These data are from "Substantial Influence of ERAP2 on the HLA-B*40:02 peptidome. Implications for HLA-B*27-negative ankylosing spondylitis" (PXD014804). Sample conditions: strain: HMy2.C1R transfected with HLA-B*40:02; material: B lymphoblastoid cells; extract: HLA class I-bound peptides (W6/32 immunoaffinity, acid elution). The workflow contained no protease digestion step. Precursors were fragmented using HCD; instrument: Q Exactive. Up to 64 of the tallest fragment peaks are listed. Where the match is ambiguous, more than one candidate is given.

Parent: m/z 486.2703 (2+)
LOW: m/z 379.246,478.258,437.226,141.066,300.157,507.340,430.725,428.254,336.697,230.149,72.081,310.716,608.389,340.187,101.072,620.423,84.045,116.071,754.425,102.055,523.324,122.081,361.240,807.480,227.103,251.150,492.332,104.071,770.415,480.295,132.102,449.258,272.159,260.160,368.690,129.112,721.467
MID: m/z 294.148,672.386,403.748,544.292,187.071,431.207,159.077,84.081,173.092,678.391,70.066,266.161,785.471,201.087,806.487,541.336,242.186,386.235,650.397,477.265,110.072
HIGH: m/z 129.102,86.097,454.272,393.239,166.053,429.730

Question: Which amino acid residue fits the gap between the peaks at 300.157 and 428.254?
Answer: Gap: 128.097 | Match: lysine (K) | Residue mass: 128.095

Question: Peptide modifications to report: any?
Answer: Yes, namely oxidation on M8.

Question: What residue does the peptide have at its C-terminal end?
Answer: Methionine (M).

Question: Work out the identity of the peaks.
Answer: {"84.045": "immonium E-H2O", "84.081": "immonium K-NH3", "86.097": "immonium L/I", "102.055": "immonium E", "110.072": "immonium H", "159.077": "a2", "166.053": "y1", "187.071": "b2", "230.149": "y2-CH4SO", "242.186": "int IK", "251.150": "int IH", "266.161": "int HK", "272.159": "a3", "294.148": "y2", "300.157": "b3", "336.697": "y5^2", "361.240": "y6-CH4SO^2", "379.246": "int KIH", "393.239": "y6^2", "403.748": "b7^2", "428.254": "b4", "431.207": "y3", "454.272": "parent-CH4SO^2", "477.265": "parent-H2O^2", "480.295": "y4-CH4SO", "492.332": "int IKIH", "507.340": "int KIHK", "523.324": "b5-H2O", "541.336": "b5", "544.292": "y4", "608.389": "y5-CH4SO", "650.397": "a6", "672.386": "y5", "678.391": "b6", "721.467": "y6-CH4SO", "785.471": "y6", "806.487": "b7"}

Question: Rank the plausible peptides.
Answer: GEIKIHKM(ox)
Conf.: 99%

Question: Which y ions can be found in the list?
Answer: y1, y2, y3, y4, y5 and y6.